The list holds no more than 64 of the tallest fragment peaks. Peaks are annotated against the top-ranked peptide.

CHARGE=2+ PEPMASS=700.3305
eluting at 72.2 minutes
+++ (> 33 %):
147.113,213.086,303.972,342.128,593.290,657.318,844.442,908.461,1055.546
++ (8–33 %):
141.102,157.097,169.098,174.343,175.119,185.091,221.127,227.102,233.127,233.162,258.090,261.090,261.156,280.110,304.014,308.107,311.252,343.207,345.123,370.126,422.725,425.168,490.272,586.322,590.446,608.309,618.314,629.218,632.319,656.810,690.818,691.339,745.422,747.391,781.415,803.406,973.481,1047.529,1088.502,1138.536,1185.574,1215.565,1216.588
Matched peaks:
147.113	y1 +K
261.156	y2 +N
632.319	y5 +EEL
745.422	y6 +I
908.461	y7 +Y
1055.546	y8 +F
1215.565	y9 +C(+57.02)
656.810	y10 2+ +P
185.091	b2 +SP
345.123	b3 +C(+57.02)
157.097	a2
691.339	p-H2O 2+
Peptide matches:
1. SPC(+57.02)FYIEELNK | near certain, 99%
Chemical formula: C63H94N14O20S
Calculated mass: 1398.6490 Da
Share of listed intensity explained: 30%
Backbone bonds with an ion: 8 of 10
Observed mass: 1398.646 Da
Probably co-isolated: DTPDEPWAFPAR, charge 2, m/z 701.33; its peaks: y1 175.119, y3 343.207, y6 747.391, y7 844.442, y8 973.481, y10 1185.574

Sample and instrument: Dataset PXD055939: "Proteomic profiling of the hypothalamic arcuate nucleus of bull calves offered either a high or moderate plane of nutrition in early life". Sample source (organism): Bos taurus. Conditions of this sample: material: hypothalamic arcuate nucleus. For digestion, trypsin was used. Fragment spectra were generated by HCD and measured on Q Exactive HF.